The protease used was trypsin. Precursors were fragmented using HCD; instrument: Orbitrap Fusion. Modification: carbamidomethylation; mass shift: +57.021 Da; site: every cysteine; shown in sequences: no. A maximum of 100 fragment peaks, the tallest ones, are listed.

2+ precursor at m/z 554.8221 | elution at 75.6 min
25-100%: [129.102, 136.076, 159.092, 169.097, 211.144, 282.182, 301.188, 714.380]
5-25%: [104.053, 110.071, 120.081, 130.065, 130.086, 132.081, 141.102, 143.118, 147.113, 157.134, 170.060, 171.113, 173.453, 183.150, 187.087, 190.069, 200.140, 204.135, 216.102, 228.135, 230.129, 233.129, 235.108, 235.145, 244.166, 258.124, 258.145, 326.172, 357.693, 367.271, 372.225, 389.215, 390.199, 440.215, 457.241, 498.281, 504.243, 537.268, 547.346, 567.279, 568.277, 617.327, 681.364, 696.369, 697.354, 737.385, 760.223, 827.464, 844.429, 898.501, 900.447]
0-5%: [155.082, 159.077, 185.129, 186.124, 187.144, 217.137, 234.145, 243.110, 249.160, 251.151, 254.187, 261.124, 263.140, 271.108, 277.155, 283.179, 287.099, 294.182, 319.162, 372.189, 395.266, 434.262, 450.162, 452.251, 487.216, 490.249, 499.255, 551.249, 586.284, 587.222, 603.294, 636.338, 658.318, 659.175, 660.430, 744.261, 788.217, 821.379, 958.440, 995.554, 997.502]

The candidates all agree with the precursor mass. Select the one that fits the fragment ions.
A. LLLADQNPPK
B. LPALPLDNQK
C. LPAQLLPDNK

Candidate B, LPALPLDNQK.

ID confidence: near certain
Annotated peaks: {"129.102": "y1-H2O", "130.086": "y1-NH3", "147.113": "y1", "183.150": "a2", "211.144": "b2", "254.187": "a3", "258.145": "y2-NH3", "282.182": "b3", "326.172": "internal PLD", "357.693": "y6^2+", "367.271": "a4", "372.189": "y3-NH3", "389.215": "y3", "395.266": "b4", "440.215": "internal PLDN", "487.216": "y4-NH3", "498.281": "y9^2+", "504.243": "y4", "568.277": "internal PLDNQ", "617.327": "y5", "696.369": "y6-H2O", "697.354": "y6-NH3", "714.380": "y6", "827.464": "y7", "898.501": "y8", "995.554": "y9"}
Likely also present: IPYTVFAGDK/2 at m/z 555.80, with y3 319.162, y4 390.199, y5 537.268, y6 636.338, y7 737.385, y8 900.447, y9 997.502